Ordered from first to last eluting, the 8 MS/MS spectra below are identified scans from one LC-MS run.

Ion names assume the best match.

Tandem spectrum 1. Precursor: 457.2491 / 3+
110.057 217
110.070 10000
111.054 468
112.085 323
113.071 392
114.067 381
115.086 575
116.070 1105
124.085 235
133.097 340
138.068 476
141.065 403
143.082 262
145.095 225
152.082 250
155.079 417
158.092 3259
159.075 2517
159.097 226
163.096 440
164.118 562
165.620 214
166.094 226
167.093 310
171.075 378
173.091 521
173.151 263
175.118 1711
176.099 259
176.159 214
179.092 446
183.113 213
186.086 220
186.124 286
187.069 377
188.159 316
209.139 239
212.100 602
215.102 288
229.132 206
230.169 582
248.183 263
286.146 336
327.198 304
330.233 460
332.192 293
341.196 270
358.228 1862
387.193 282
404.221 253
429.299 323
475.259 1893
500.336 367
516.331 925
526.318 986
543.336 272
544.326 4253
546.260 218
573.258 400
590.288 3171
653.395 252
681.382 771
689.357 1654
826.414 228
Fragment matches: y_1 (175.12) | y_4 (404.22) | y_5 (475.26) | y_6 (590.29) | y_7 (689.36) | y_8 (826.41) | b_1 (358.23) | b_3 (544.33) | b_4 (681.38) | b_4^2 (341.20) | y_1-17 (158.09) | y_2-17 (229.13) | y_3-17 (286.15) | y_4-17 (387.19) | y_6-17 (573.26) | b_3-18 (526.32) | b_4-18^2 (332.19) | a_1 (330.23) | a_2 (429.30) | a_3 (516.33) | a_4 (653.40) | TG-18 internal (141.07) | AT-28 internal (145.10) | AT-18 internal (155.08) | TG internal (159.08) | AT internal (173.09) | DA internal (187.07) | VD internal (215.10) | immonium H (110.07) | immonium R-17 (112.09) | intact tag (230.17) | y_1-17 iso1 (159.10)
Potential peptides:
  [+229.1629]-QVSHVDATGAR, confident
PTMs: a TMT 6/10/11-plex tag on the N-terminus
Chemical formula: C54[13C]4H97N18[15N]O19
Intensity explained: 78%
Measured neutral mass: 1368.725 Da

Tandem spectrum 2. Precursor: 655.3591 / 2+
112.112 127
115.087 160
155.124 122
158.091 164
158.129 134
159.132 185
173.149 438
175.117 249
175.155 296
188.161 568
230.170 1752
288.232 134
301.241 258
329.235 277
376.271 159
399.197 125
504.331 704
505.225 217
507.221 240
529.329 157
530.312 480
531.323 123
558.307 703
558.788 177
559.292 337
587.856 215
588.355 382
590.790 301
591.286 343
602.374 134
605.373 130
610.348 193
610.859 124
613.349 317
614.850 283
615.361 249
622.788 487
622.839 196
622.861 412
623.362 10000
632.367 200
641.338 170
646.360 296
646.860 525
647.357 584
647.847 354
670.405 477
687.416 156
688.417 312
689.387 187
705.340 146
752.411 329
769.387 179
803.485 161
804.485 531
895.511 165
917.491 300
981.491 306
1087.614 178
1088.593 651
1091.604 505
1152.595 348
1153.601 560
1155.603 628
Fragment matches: y_1 (376.27) | y_3 (504.33) | y_4 (605.37) | y_5 (752.41) | y_7 (981.49) | b_1 (329.24) | b_3 (558.31) | b_4 (705.34) | y_4-17 (588.36) | y_5-64 (688.42) | b_4-64 (641.34) | a_1 (301.24) | a_3 (530.31) | precursor-64^2 (623.36) | precursor-18^2 (646.36) | intact tag (230.17)
Potential peptides:
  [+229.1629]-VNDM[+15.9949]TGAK[+229.1629], confident
PTMs: a TMT 6/10/11-plex tag on the N-terminus, oxidation on M4 and a TMT 6/10/11-plex tag on K8
Chemical formula: C49[13C]8H98N12[15N]2O18S
Intensity explained: 54%
Measured neutral mass: 1308.704 Da

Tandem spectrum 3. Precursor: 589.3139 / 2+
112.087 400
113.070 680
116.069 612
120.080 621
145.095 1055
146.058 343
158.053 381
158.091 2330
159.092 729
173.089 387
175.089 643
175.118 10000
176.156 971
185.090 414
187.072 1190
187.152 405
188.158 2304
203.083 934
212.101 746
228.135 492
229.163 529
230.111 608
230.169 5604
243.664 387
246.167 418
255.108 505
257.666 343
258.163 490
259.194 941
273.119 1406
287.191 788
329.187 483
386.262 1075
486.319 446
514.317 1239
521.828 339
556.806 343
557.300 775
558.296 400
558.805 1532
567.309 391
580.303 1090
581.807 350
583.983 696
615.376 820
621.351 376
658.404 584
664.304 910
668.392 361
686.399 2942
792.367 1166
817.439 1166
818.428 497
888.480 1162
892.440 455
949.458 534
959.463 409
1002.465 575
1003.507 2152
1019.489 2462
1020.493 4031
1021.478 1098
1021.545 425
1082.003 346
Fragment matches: y_1 (175.12) | y_6 (664.30) | y_7 (792.37) | b_1 (287.19) | b_2 (386.26) | b_3 (514.32) | b_4 (615.38) | b_5 (686.40) | b_6 (817.44) | b_7 (888.48) | b_8 (1003.51) | y_1-17 (158.09) | y_2-17 (273.12) | b_5-18 (668.39) | a_1 (259.19) | a_3 (486.32) | a_5 (658.40) | precursor-18^2 (580.30) | AM-28 internal (175.09) | AD internal (187.07) | AM internal (203.08) | QT-18 internal (212.10) | VQ internal (228.14) | QT internal (230.11) | immonium R-17 (112.09) | intact tag (230.17)
Potential peptides:
  [+229.1629]-GVQTAMADR, confident
PTMs: a TMT 6/10/11-plex tag on the N-terminus
Chemical formula: C45[13C]4H85N14[15N]O16S
Intensity explained: 59%
Measured neutral mass: 1176.613 Da

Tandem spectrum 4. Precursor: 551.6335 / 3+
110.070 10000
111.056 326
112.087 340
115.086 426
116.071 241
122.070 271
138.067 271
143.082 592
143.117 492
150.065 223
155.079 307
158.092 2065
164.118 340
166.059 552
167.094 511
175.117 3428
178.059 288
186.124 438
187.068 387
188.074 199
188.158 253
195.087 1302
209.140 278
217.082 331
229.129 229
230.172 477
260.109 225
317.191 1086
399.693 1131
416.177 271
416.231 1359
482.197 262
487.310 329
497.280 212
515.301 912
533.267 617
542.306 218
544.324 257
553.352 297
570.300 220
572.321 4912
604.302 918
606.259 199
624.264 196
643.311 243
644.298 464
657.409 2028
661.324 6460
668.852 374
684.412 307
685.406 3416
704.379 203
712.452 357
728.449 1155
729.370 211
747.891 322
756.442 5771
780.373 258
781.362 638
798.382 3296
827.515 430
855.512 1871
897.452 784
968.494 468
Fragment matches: y_1 (175.12) | y_3 (317.19) | y_5 (533.27) | y_6 (604.30) | y_7 (661.32) | y_8 (798.38) | y_8^2 (399.69) | y_9 (897.45) | y_10 (968.49) | b_2 (416.23) | b_3 (515.30) | b_4 (572.32) | b_5 (685.41) | b_6 (756.44) | b_7 (855.51) | b_12^2 (668.85) | b_13^2 (704.38) | y_1-17 (158.09) | y_2-17 (229.13) | y_7-18 (643.31) | y_7-17 (644.30) | y_8-18 (780.37) | y_8-17 (781.36) | a_3 (487.31) | a_4 (544.32) | a_5 (657.41) | a_6 (728.45) | a_7 (827.52) | AA-28 internal (115.09) | AA internal (143.08) | HG-28 internal (167.09) | HG internal (195.09) | TD internal (217.08) | immonium H (110.07) | immonium R-17 (112.09)
Potential peptides:
  [+229.1629]-ADVGIAVHGATDAAR, confident
PTMs: a TMT 6/10/11-plex tag on the N-terminus
Chemical formula: C67[13C]4H118N21[15N]O23
Intensity explained: 87%
Measured neutral mass: 1651.879 Da

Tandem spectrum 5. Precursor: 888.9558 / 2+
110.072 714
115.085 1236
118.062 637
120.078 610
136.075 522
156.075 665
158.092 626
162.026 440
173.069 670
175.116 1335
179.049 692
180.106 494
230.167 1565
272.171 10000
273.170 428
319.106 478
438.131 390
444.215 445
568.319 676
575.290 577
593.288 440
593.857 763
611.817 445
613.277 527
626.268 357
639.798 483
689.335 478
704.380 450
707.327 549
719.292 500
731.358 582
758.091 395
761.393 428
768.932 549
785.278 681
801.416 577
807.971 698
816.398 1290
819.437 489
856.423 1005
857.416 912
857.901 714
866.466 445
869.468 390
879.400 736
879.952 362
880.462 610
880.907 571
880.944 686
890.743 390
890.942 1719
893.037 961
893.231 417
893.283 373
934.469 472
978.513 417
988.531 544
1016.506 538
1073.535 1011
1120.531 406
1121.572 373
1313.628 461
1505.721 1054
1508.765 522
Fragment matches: y_1 (175.12) | y_2 (272.17) | y_4 (444.22) | y_6 (704.38) | y_7 (761.39) | b_5 (816.40) | b_7 (1016.51) | b_8 (1073.54) | b_12 (1505.72) | y_1-17 (158.09) | precursor-18^2 (879.95) | immonium F (120.08) | intact tag (230.17)
Potential peptides:
  [+229.1629]-SNEQQSLGFLGDPR, fairly confident
PTMs: a TMT 6/10/11-plex tag on the N-terminus
Chemical formula: C73[13C]4H122N21[15N]O26
Intensity explained: 39%
Measured neutral mass: 1775.897 Da

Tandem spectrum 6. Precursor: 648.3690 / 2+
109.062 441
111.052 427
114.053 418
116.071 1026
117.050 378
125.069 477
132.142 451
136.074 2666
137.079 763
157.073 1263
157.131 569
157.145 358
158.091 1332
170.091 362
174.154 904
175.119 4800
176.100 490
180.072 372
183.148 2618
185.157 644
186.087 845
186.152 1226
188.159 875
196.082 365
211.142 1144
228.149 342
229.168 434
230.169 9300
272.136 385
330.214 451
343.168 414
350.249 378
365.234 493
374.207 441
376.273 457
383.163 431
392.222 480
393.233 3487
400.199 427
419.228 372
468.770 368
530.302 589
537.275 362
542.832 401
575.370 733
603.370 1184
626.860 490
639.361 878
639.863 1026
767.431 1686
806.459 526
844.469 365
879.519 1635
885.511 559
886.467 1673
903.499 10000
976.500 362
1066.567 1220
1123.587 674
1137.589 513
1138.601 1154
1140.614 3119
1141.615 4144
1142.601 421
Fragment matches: y_1 (175.12) | y_5 (530.30) | y_7 (806.46) | y_8 (903.50) | b_1 (393.23) | b_3 (603.37) | b_5 (879.52) | y_1-17 (158.09) | y_2-17 (272.14) | y_3-17 (343.17) | y_4-17 (400.20) | y_8-17 (886.47) | a_1 (365.23) | a_3 (575.37) | precursor-18^2 (639.36) | precursor-17^2 (639.86) | PI-28 internal (183.15) | AN internal (186.09) | PI internal (211.14) | PIY internal (374.21) | immonium Y (136.07) | intact tag (230.17)
Potential peptides:
  [+229.1629]-YPIYLGANR, confident
PTMs: a TMT 6/10/11-plex tag on the N-terminus
Chemical formula: C58[13C]4H95N14[15N]O15
Intensity explained: 60%
Measured neutral mass: 1294.723 Da

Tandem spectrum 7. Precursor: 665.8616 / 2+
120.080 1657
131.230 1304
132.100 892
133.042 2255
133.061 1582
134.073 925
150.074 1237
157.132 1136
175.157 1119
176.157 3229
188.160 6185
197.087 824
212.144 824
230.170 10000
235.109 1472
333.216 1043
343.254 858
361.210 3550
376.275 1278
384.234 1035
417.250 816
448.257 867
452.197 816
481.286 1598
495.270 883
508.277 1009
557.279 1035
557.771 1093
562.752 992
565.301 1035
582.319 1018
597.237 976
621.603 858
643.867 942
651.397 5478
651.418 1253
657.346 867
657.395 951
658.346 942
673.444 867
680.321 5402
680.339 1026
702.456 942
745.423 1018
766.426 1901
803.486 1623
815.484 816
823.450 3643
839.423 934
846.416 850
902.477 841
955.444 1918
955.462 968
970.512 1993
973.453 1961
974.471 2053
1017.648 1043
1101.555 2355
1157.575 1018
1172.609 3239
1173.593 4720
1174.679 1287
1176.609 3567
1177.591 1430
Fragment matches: y_1 (376.28) | y_3 (651.40) | y_4 (766.43) | y_5 (823.45) | y_6 (970.51) | b_1 (361.21) | b_2 (508.28) | b_3 (565.30) | b_4 (680.32) | b_6 (955.46) | a_1 (333.22) | precursor-17^2 (657.35) | immonium F (120.08) | intact tag (230.17)
Potential peptides:
  [+229.1629]-MFGDFQK[+229.1629], confident
PTMs: a TMT 6/10/11-plex tag on the N-terminus and a TMT 6/10/11-plex tag on K7
Chemical formula: C56[13C]8H97N11[15N]2O15S
Intensity explained: 35%
Measured neutral mass: 1329.709 Da

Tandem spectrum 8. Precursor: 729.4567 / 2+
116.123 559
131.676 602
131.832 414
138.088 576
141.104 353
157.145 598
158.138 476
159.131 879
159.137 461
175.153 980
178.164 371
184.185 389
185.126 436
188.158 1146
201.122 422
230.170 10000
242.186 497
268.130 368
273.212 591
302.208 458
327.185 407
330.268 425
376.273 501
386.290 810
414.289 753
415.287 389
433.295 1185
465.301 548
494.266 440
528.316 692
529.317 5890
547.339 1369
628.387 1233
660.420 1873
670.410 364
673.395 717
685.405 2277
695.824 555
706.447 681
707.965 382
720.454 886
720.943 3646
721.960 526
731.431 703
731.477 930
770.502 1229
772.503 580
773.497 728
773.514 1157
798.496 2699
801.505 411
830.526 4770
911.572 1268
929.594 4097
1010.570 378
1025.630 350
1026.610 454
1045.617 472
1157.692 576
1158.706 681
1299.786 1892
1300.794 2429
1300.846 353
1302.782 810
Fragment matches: y_1 (376.27) | y_2 (433.30) | y_3 (547.34) | y_4 (660.42) | y_5 (773.51) | y_6 (830.53) | y_7 (929.59) | y_7^2 (465.30) | y_9 (1157.69) | b_2 (414.29) | b_3 (529.32) | b_4 (628.39) | b_5 (685.41) | b_6 (798.50) | b_7 (911.57) | y_2-18 (415.29) | y_8-18 (1026.61) | a_1 (273.21) | a_2 (386.29) | precursor-18^2 (720.45) | precursor-17^2 (720.94) | intact tag (230.17)
Potential peptides:
  [+229.1629]-ALDVGLLNGK[+229.1629], confident
PTMs: a TMT 6/10/11-plex tag on the N-terminus and a TMT 6/10/11-plex tag on K10
Chemical formula: C60[13C]8H118N14[15N]2O18
Intensity explained: 63%
Measured neutral mass: 1456.899 Da

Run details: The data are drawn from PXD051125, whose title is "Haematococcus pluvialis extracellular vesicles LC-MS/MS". Conditions of this sample: organism: Haematococcus pluvialis; material: extracellular vesicles from culture medium; treatment: high light (350 µmol/m2/s) and sodium acetate (45 mM) stress; extract: exosome protein extraction kit, tryptic peptides; method: TMT labelling, HPLC fractionation, LC-MS/MS. Protein digestion was performed with trypsin.